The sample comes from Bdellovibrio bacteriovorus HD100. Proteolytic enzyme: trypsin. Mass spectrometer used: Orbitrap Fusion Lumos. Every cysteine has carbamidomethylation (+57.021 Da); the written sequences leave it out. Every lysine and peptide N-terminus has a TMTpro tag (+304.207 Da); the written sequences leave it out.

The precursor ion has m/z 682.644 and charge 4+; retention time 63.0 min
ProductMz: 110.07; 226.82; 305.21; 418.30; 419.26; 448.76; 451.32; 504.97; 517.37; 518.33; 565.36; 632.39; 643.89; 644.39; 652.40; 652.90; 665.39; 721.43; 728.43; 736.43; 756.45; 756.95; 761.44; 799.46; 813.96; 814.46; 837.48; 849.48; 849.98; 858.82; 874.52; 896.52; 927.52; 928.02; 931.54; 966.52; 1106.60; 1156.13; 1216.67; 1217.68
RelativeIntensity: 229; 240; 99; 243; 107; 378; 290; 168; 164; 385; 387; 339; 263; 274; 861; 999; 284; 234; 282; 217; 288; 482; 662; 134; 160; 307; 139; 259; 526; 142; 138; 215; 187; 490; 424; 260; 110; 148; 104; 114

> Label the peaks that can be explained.
Imm-H 110.07, tag ion 305.21, b1 418.30, b2 517.37, b3 632.39, y9-NH3^2 643.89, y9-NH3^2+i 644.39, y9^2 652.40, y9^2+i 652.90, y11^2 756.45, y11^2+i 756.95, b4 761.44, y12^2 813.96, y12^2+i 814.46, y13^2 849.48, y13^2+i 849.98, b5 874.52, y15^2 927.52, b6 931.54, b9 1216.67, b9+i 1217.68

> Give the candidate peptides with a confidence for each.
{"IVDELGVADAHPAGARPFKR": "99%"}
Likely also present: NVFATEPSPAYNK (3+), giving y1 451.32, b2 518.33, y2 565.36, b3 665.39, y3 728.43, b4 736.43, y4 799.46, b5 837.48, y5 896.52, b6 966.52